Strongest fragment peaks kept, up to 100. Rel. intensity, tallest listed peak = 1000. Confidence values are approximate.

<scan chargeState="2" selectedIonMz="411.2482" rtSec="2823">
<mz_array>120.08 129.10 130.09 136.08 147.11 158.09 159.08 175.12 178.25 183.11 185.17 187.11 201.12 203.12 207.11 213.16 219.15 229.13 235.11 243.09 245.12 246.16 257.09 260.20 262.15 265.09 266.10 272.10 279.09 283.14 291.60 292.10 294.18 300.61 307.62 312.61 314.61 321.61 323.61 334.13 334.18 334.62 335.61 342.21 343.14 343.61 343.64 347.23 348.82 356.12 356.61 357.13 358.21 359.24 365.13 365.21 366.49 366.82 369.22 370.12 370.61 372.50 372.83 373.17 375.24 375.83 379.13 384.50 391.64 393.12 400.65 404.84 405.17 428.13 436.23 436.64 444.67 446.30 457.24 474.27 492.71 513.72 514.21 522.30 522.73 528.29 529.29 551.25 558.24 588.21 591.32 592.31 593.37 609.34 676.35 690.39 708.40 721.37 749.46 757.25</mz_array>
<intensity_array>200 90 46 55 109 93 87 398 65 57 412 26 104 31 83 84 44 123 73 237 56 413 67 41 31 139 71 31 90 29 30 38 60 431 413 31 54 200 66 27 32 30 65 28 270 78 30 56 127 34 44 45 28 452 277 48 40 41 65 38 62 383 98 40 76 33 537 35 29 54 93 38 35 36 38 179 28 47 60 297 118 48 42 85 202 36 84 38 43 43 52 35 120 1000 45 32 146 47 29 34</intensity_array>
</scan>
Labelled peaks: 175.12: y_1 +R, 262.15: y_2 +S, 375.24: y_3 +I, 522.30: y_4 +F, 609.34: y_5 +S, 708.40: y_6 +V, 213.16: b_2 +LV, 158.09: y_1-NH3, 245.12: y_2-NH3, 358.21: y_3-NH3, 591.32: y_5-H2O, 592.31: y_5-NH3, 690.39: y_6-H2O, 185.17: a_2, 334.18: VSF internal, 120.08: Imm-F
ID: LVSFISR
Reliability: 0.99
Alternative assignments: nothing close
Elemental formula: C38H64N10O10
Matched intensity: 25%
Cleavages seen: 6 of 6
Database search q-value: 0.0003
Measured neutral mass: 820.482 Da
Residues whose order the peaks leave open: none
Likely also present: AGVFVSLK, 2+, precursor 410.75. Ions: 147.11: y_1, 260.20: y_2, 347.23: y_3, 446.30: y_4, 593.37: y_5, 749.46: y_7

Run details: Biological source: Moorella thermoacetica ATCC 39073. The sample: strain: ATCC 39073. The protease used was trypsin. Fragment spectra were generated by HCD and measured on Orbitrap Fusion Lumos.